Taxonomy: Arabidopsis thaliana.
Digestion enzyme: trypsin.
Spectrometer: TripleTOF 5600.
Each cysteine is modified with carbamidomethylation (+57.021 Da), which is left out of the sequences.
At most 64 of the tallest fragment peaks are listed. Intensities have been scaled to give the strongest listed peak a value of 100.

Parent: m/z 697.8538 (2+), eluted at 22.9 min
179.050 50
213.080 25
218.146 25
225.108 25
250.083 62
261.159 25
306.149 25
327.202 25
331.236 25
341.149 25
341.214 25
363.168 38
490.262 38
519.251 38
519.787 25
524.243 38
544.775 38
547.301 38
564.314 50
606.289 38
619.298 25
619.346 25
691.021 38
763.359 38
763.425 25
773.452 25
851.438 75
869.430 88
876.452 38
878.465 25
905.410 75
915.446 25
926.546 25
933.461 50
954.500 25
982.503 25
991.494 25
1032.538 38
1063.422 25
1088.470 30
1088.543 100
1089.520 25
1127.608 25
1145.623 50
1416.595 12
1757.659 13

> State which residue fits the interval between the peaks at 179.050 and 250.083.
Delta = 71.033; match: alanine (A) (residue mass 71.037).

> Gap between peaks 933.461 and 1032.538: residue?
Difference 99.077, in line with valine (V) (residue mass 99.068).

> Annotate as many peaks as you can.
y1 +C = 179.050, y2 +A = 250.083, y3 +I = 363.168, y5 +GV = 519.251, b3 +AAY = 306.149, b5 +AL = 490.262, b8 +SEG = 763.359, b9 +L = 876.452, b10 +G = 933.461, b11 +V = 1032.538, b12 +I = 1145.623, b10-H2O = 915.446, b12-H2O = 1127.608, int(GLGV) = 327.202, int(GVIA) = 341.214

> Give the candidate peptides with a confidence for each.
AAYALSEGLGVIAC 0.99

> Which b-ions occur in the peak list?
b3, b5, b8, b9, b10, b11 and b12.

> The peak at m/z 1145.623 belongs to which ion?
The peak at m/z 1145.623 comes from b12, that is, the first 12 residues (AAYALSEGLGVI), charge 1+.

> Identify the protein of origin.
Triosephosphate isomerase, chloroplastic (TIM, Q9SKP6), residues 173 to 186.

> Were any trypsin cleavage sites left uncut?
None.